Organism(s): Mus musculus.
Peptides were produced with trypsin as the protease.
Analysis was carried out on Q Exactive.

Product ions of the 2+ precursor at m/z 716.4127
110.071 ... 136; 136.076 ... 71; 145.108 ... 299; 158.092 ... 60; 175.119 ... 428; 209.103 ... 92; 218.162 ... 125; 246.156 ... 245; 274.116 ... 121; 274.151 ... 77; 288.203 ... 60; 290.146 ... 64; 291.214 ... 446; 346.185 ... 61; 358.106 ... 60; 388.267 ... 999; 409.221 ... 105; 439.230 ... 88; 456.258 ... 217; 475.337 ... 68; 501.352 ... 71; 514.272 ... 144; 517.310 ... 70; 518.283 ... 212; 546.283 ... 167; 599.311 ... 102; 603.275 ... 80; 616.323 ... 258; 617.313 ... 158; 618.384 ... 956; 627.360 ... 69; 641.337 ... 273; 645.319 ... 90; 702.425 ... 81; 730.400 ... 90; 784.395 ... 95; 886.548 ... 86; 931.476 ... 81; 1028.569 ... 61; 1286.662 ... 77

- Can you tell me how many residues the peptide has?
  It contains 10 residues.

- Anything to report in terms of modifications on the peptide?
  Yes, it bears an iTRAQ 4-plex tag on the N-terminus and an iTRAQ 4-plex tag on K10.

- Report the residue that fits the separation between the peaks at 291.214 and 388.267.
  The gap amounts to 97.053; the matching residue is proline (P) at residue mass 97.053.

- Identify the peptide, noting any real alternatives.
  (itraq4)-TYHALSNLPK(itraq4)
Posterior probability: 0.99

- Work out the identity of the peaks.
  immonium H = 110.071 | immonium Y = 136.076 | cleaved tag = 145.108 | int. HA = 209.103 | a1 = 218.162 | b1 = 246.156 | y1 = 291.214 | y2 = 388.267 | b2 = 409.221 | y3 = 501.352 | b8-NH3 2+ = 514.272 | a3 = 518.283 | b3 = 546.283 | b4-H2O = 599.311 | b4 = 617.313 | y5 = 702.425 | b5 = 730.400 | y7 = 886.548 | b7 = 931.476